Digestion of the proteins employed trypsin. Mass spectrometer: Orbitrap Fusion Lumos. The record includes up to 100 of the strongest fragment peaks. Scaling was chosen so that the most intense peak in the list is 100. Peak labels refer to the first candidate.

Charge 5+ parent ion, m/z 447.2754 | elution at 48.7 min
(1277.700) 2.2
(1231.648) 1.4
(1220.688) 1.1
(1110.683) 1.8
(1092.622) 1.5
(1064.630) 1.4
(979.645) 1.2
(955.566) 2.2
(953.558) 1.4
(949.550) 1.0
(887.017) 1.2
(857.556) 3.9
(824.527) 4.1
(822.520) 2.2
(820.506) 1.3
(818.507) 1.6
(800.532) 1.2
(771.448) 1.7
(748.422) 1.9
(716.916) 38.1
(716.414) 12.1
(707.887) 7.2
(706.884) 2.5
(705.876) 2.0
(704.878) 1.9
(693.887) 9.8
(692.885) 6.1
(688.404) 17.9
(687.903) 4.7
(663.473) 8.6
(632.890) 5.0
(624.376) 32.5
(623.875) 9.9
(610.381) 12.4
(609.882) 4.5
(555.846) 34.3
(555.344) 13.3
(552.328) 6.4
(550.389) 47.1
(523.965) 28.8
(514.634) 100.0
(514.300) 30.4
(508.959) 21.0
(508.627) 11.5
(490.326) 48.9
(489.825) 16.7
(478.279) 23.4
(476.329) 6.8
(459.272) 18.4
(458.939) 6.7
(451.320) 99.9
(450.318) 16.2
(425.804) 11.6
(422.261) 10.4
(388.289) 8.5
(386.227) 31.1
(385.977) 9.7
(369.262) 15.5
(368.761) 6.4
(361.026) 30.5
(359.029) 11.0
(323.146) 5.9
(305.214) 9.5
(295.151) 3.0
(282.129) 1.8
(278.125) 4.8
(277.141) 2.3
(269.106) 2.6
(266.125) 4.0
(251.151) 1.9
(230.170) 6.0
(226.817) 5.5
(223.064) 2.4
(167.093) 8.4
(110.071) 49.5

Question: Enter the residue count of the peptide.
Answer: Length: 11 residues.

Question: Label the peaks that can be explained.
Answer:
451.320 y1
550.389 y2
663.473 y3
800.532 y4
857.556 y5
748.422 y10++
369.262 b1++
425.804 b2++
979.645 b3
490.326 b3++
1110.683 b4
555.846 b4++
624.376 b5++
688.404 b6++
459.272 b6+++
716.916 b7++
478.279 b7+++
523.965 b8+++
251.151 int(HL)
266.125 int(HQ)
269.106 int(MH)
323.146 int(HQG)
110.071 imm H
305.214 whole tag

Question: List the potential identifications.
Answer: [TMTpro]-K[TMTpro]LEMHQGHLVK[TMTpro]
Confidence: 99%

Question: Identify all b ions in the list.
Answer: b1, b2, b3, b4, b5, b6, b7 and b8.

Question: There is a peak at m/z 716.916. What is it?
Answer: The signal at m/z 716.916 is annotated b7++: the first 7 residues (KLEMHQG), charge 2+.